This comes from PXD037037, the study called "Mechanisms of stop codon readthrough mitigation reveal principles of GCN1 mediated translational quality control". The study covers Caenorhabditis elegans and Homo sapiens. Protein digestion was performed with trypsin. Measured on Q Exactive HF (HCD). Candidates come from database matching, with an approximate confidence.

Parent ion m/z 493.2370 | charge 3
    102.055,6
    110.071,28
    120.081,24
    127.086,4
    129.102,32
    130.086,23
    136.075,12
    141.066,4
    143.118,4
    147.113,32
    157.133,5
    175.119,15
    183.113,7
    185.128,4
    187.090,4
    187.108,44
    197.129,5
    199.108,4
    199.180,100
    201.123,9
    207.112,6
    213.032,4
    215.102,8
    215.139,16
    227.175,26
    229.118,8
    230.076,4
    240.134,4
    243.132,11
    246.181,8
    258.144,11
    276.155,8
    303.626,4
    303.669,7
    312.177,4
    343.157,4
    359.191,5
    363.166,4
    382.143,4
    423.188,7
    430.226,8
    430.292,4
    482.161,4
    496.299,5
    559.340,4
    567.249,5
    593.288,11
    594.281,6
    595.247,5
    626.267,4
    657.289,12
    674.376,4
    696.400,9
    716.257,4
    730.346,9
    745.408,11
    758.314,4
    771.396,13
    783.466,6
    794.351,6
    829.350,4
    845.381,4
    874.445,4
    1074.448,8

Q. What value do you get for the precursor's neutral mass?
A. Neutral mass: 1476.689 Da; formula: (m/z − 1.00728) × 3.

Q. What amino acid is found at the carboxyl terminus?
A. Lysine (K).

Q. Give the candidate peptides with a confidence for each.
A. ILLDNDHYAM[Oxidation]EK 99%

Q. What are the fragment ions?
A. 147.11 -> y1, 276.16 -> y2, 423.19 -> y3, 657.29 -> y5, 794.35 -> y6, 626.27 -> y10^2+, 227.18 -> b2, 129.10 -> y1-H2O, 130.09 -> y1-NH3, 258.14 -> y2-H2O, 359.19 -> y3-CH4SO, 430.23 -> y4-CH4SO, 593.29 -> y5-CH4SO, 730.35 -> y6-CH4SO, 845.38 -> y7-CH4SO, 1074.45 -> y9-CH4SO, 199.18 -> a2, 382.14 -> int. YAM[Oxidation], 482.16 -> int. DNDH, 102.06 -> immonium E, 110.07 -> immonium H, 136.08 -> immonium Y

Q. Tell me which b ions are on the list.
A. b2.

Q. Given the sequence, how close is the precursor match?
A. The expected m/z is 493.2379, making the error -1.8 ppm.

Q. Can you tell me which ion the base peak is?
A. At m/z 199.180 the ion is a2, which denotes the first 2 residues (IL), charge 1+, minus CO.

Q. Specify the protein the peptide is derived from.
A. Lon protease homolog 2, peroxisomal (LONP2, Q86WA8, Homo sapiens), residues 337 to 348.